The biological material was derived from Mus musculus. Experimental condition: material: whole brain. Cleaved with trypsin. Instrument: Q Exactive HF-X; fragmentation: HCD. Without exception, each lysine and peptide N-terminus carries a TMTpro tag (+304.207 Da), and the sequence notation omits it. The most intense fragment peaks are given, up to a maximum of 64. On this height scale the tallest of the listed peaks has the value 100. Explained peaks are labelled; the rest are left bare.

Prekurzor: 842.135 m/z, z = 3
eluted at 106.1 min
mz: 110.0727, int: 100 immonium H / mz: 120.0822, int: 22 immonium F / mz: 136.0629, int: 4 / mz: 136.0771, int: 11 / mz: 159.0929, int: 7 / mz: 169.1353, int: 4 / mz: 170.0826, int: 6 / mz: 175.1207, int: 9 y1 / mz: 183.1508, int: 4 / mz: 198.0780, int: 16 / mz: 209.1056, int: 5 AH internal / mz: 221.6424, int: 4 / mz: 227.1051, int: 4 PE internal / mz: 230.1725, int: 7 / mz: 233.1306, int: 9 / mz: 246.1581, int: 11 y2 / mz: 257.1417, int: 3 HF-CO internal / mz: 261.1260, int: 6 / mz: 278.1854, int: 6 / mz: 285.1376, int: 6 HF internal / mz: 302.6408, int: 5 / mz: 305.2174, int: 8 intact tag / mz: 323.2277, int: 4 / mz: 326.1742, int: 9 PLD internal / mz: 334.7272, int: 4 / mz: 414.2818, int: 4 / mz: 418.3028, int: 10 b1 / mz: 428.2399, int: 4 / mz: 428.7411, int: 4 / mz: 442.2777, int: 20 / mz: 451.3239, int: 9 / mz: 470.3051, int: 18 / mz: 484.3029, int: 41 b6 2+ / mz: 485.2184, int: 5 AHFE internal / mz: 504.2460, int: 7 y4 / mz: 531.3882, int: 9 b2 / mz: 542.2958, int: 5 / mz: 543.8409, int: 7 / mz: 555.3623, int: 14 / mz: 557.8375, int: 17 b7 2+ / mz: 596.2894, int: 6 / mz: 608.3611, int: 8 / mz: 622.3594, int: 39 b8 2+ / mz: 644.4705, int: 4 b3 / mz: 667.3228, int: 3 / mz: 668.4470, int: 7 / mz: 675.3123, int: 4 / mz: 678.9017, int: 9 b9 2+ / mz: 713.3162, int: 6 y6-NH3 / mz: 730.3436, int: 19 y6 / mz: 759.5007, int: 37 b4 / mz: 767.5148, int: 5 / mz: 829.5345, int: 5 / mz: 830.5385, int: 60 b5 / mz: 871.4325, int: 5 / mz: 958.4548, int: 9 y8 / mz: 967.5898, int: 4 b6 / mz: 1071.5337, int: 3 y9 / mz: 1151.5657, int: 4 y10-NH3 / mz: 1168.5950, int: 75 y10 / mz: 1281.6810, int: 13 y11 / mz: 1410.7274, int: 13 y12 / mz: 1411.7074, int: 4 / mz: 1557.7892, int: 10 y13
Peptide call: ILLDAHFELPLDIPEEEAR
P(correct): 99%
Other possibilities: none
Modified residues: only the fixed ones
Calculated monoisotopic mass: 2523.3545 Da
Intensity explained: 71%
Backbone bonds with an ion: 15 of 18
Residues whose order the peaks leave open: D12-I13, P14-E15